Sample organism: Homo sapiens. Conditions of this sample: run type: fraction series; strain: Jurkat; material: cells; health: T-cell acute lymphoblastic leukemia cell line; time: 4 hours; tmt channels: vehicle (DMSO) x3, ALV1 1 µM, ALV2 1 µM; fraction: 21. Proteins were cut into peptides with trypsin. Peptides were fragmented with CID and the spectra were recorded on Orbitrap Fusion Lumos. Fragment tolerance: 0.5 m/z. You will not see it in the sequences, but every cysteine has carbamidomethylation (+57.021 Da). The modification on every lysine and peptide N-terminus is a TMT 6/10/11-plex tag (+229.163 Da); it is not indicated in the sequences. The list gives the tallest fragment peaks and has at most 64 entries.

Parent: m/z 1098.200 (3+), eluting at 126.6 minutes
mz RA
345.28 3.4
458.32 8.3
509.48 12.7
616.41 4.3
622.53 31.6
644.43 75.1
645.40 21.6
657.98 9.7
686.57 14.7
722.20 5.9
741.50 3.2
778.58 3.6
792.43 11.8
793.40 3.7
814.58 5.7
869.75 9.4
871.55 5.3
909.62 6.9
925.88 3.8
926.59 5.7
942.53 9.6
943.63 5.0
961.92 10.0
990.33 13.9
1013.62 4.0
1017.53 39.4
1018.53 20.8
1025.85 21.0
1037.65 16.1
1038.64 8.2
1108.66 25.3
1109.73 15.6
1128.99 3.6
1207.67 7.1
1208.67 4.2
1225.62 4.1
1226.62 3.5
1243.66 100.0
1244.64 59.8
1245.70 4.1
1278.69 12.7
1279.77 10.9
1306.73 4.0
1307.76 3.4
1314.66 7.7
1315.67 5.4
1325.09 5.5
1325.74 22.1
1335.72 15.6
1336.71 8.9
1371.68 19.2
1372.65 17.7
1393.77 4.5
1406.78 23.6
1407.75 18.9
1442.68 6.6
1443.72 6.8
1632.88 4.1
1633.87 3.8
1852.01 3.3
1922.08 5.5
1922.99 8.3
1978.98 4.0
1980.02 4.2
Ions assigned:
  792.43 y8
  1017.53 y10 +PQ
  509.48 y10++
  1243.66 y12 +PE
  622.53 y12++
  1314.66 y13 +A
  657.98 y13++
  1371.68 y14 +G
  686.57 y14++
  1442.68 y15 +A
  722.20 y15++
  778.58 y16++ +L
  1325.09 y27++
  345.28 b1 +D
  458.32 b2 +I
  644.43 b3 +W
  741.50 b4 +P
  909.62 b6 +PA
  1037.65 b7 +Q
  1108.66 b8 +A
  1306.73 b10 +PT
  1393.77 b11 +S
  869.75 b14++ +SQE
  1922.08 b16 +LA
  961.92 b16++
  1978.98 b17 +G
  990.33 b17++
  1025.85 b18++ +A
  1225.62 y12-H2O
  616.41 a3
  1278.69 a10
  645.40 b3 isotope
  793.40 y8 isotope
  1018.53 y10 isotope
  1038.64 b7 isotope
  1109.73 b8 isotope
  1244.64 y12 isotope
  1307.76 b10 isotope
  1315.67 y13 isotope
  1372.65 y14 isotope
  1443.72 y15 isotope
  1980.02 b17 isotope
Peptide: DIWPPAQAPTSSQELAGAPEPQGSCAQGGR
Probability correct: 99%
Mods: only the fixed ones
Elemental formula: C137[13C]4H219N40[15N]O48S
Calculated monoisotopic mass: 3291.5781 Da
Intensity explained: 79%
Residues the ladder does not order: P5-A6, P9-T10, S12-E14, P19-E20, P21-Q22, G23-R30